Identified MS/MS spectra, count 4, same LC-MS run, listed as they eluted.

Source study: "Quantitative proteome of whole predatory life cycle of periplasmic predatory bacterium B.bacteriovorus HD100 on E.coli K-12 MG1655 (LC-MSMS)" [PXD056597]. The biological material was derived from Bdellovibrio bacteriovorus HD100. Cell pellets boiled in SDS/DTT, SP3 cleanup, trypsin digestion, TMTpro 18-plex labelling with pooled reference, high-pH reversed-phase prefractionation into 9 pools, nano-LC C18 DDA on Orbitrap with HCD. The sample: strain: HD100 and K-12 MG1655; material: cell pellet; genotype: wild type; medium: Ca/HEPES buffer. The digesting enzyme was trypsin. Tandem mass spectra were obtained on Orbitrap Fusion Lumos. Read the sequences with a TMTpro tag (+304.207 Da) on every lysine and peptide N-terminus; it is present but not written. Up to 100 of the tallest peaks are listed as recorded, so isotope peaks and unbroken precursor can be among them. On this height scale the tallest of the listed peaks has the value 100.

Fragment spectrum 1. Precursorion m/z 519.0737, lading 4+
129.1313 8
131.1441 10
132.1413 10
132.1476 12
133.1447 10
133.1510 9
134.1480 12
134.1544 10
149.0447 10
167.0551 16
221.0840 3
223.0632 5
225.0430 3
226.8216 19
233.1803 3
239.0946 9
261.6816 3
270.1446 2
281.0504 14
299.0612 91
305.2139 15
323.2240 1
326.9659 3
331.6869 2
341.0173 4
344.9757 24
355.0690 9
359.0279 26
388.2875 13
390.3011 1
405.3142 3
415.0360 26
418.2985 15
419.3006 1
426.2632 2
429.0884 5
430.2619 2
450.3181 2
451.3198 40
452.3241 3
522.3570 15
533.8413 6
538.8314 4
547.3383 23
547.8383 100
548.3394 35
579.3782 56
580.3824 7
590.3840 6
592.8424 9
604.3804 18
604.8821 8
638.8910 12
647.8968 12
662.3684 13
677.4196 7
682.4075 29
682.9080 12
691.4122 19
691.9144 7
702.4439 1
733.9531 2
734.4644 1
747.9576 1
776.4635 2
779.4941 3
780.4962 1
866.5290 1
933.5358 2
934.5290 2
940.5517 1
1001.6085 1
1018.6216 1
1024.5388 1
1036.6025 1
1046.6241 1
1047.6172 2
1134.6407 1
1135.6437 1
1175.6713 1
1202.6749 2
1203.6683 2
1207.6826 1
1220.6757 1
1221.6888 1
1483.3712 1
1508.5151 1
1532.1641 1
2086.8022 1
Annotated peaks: 451.3198 (y1), 522.3570 (y2), 261.6816 (y2²⁺), 579.3782 (y3), 779.4941 (y5), 866.5290 (y6), 418.2985 (b1), 547.3383 (b2), 662.3684 (b3), 547.8383 (b4²⁺), 604.3804 (b5²⁺), 647.8968 (b6²⁺), 691.4122 (b7²⁺), 747.9576 (b8²⁺), 776.4635 (b9²⁺), 538.8314 (b4-H2O²⁺), 638.8910 (b6-H2O²⁺), 682.4075 (b7-H2O²⁺), 390.3011 (a1), 548.3394 (int DK), 305.2139 (intact tag), 129.1313 (reporter ion), 131.1441 (reporter ion), 132.1413 (reporter ion), 132.1476 (reporter ion), 133.1447 (reporter ion), 133.1510 (reporter ion), 134.1480 (reporter ion), 134.1544 (reporter ion), 419.3006 (b1 13C), 452.3241 (y1 13C), 580.3824 (y3 13C), 604.8821 (b5²⁺ 13C), 682.9080 (b7-H2O²⁺ 13C), 691.9144 (b7²⁺ 13C), 780.4962 (y5 13C)
Peptide call: LEDKLSSLGAK [99%]
Modified residues: only the fixed ones
Molecular formula: C74[13C]21H164N16[15N]6O27
Monoisotopic mass: 2072.2663 Da
Matched intensity: 60%
Observed mass: 2072.266 Da

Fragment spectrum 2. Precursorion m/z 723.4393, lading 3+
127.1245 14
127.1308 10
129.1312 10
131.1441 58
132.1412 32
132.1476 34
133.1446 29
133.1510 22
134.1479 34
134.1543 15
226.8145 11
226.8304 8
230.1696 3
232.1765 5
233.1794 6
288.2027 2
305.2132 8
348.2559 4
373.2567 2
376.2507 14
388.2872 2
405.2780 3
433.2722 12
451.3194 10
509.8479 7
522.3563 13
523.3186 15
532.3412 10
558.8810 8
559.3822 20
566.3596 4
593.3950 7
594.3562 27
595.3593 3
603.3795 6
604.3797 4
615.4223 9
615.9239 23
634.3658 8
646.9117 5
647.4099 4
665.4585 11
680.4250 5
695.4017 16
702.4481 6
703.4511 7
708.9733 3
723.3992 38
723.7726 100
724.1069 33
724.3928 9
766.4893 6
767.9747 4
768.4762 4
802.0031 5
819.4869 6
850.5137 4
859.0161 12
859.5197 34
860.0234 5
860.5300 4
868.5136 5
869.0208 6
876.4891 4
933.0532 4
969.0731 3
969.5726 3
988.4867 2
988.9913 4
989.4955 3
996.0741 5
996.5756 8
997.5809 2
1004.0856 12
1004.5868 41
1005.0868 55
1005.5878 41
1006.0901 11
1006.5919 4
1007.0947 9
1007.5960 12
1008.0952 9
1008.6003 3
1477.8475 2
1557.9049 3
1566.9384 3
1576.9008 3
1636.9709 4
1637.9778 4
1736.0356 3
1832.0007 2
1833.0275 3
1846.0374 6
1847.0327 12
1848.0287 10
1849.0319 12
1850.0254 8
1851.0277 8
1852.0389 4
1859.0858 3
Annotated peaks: 634.3658 (y5), 876.4891 (y7), 1636.9709 (y12), 1736.0356 (y13), 868.5136 (y13²⁺), 433.2722 (b1), 532.3412 (b2), 603.3795 (b3), 646.9117 (b7²⁺), 703.4511 (b8²⁺), 767.9747 (b9²⁺), 859.5197 (y13-H2O²⁺), 405.2780 (a1), 305.2132 (intact tag), 127.1245 (reporter ion), 127.1308 (reporter ion), 129.1312 (reporter ion), 131.1441 (reporter ion), 132.1412 (reporter ion), 132.1476 (reporter ion), 133.1446 (reporter ion), 133.1510 (reporter ion), 134.1479 (reporter ion), 134.1543 (reporter ion), 604.3797 (b3 13C), 647.4099 (b7²⁺ 13C), 768.4762 (b9²⁺ 13C), 860.0234 (y13-H2O²⁺ 13C), 860.5300 (y13-H2O²⁺ 13C2), 869.0208 (y13²⁺ 13C), 1637.9778 (y12 13C)
Peptide call: QVAGSLKLELAQFR [99%]
Modified residues: only the fixed ones
Molecular formula: C86[13C]14H168N22[15N]4O26
Monoisotopic mass: 2167.2974 Da
Matched intensity: 34%
Observed mass: 2167.296 Da

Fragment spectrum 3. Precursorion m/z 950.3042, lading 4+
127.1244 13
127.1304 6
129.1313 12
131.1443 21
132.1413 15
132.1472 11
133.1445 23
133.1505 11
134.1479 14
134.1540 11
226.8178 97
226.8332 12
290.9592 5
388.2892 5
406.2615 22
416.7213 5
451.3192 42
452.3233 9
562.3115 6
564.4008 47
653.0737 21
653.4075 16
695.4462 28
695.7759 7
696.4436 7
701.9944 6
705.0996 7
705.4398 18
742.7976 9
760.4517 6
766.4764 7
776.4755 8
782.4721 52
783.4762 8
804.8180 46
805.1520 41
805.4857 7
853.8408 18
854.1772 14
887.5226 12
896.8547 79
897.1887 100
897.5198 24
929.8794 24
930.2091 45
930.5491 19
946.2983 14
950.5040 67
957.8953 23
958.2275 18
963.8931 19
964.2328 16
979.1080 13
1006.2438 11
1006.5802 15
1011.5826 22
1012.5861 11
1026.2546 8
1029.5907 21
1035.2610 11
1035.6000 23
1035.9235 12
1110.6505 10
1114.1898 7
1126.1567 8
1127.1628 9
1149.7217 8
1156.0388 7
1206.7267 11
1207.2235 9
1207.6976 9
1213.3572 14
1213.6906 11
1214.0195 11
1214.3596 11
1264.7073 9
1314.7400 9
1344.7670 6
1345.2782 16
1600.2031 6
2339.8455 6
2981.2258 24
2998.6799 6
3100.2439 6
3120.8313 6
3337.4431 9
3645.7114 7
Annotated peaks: 451.3192 (y1), 564.4008 (y2), 695.4462 (y3), 782.4721 (y4), 1011.5826 (y6), 1110.6505 (y7), 406.2615 (b1), 760.4517 (b5), 705.4398 (b11²⁺), 979.1080 (b13²⁺), 653.0737 (b13³⁺), 705.0996 (b15³⁺), 742.7976 (b16³⁺), 766.4764 (b17³⁺), 1206.7267 (b18²⁺), 804.8180 (b18³⁺), 853.8408 (b19³⁺), 896.8547 (b20³⁺), 929.8794 (b21³⁺), 1006.2438 (b23³⁺), 1035.2610 (b24³⁺), 127.1244 (reporter ion), 127.1304 (reporter ion), 129.1313 (reporter ion), 131.1443 (reporter ion), 132.1413 (reporter ion), 132.1472 (reporter ion), 133.1445 (reporter ion), 133.1505 (reporter ion), 134.1479 (reporter ion), 134.1540 (reporter ion), 452.3233 (y1 13C), 653.4075 (b13³⁺ 13C), 696.4436 (y3 13C), 783.4762 (y4 13C), 805.1520 (b18³⁺ 13C), 805.4857 (b18³⁺ 13C2), 854.1772 (b19³⁺ 13C), 897.1887 (b20³⁺ 13C), 897.5198 (b20³⁺ 13C2), 930.2091 (b21³⁺ 13C), 930.5491 (b21³⁺ 13C2), 1006.5802 (b23³⁺ 13C), 1012.5861 (y6 13C), 1035.6000 (b24³⁺ 13C), 1207.2235 (b18²⁺ 13C)
Peptide call: TPGSIVAIRPIKDGVIADFEVTQSMLK [99%]
Modified residues: only the fixed ones
Molecular formula: C153[13C]21H292N36[15N]6O48S
Monoisotopic mass: 3797.1947 Da
Matched intensity: 64%
Observed mass: 3797.188 Da

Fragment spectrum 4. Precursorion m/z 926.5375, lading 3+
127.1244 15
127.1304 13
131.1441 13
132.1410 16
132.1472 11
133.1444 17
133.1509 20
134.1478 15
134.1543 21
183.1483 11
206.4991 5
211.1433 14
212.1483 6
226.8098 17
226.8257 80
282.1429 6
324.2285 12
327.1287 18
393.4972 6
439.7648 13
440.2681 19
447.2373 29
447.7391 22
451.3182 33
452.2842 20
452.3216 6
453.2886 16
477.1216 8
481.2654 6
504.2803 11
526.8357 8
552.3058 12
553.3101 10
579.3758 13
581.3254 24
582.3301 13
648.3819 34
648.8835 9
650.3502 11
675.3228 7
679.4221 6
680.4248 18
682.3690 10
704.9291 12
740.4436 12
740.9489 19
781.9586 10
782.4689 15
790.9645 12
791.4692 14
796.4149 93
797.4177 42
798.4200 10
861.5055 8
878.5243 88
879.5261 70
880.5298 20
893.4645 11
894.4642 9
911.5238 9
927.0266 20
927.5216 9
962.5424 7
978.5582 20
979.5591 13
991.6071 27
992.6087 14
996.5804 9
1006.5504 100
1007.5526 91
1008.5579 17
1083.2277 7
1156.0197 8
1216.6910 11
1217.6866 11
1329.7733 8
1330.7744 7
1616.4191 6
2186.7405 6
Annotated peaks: 451.3182 (y1), 579.3758 (y2), 680.4248 (y3), 878.5243 (y5), 439.7648 (y5²⁺), 991.6071 (y6), 452.2842 (b1), 581.3254 (b2), 682.3690 (b3), 796.4149 (b4), 893.4645 (b5), 1006.5504 (b6), 1216.6910 (b8), 1329.7733 (b9), 861.5055 (y5-NH3), 978.5582 (a6), 183.1483 (int PL-CO), 211.1433 (int PL), 324.2285 (int LPL), 127.1244 (reporter ion), 127.1304 (reporter ion), 131.1441 (reporter ion), 132.1410 (reporter ion), 132.1472 (reporter ion), 133.1444 (reporter ion), 133.1509 (reporter ion), 134.1478 (reporter ion), 134.1543 (reporter ion), 452.3216 (y1 13C), 582.3301 (b2 13C), 797.4177 (b4 13C), 798.4200 (b4 13C2), 879.5261 (y5 13C), 880.5298 (y5 13C2), 894.4642 (b5 13C), 979.5591 (a6 13C), 992.6087 (y6 13C), 1007.5526 (b6 13C), 1008.5579 (b6 13C2), 1217.6866 (b8 13C), 1330.7744 (b9 13C)
Peptide call: FETNPLPLLQESILPTTQK [99%]
Modified residues: only the fixed ones
Molecular formula: C115[13C]14H211N25[15N]4O37
Monoisotopic mass: 2776.5872 Da
Matched intensity: 66%
Observed mass: 2776.591 Da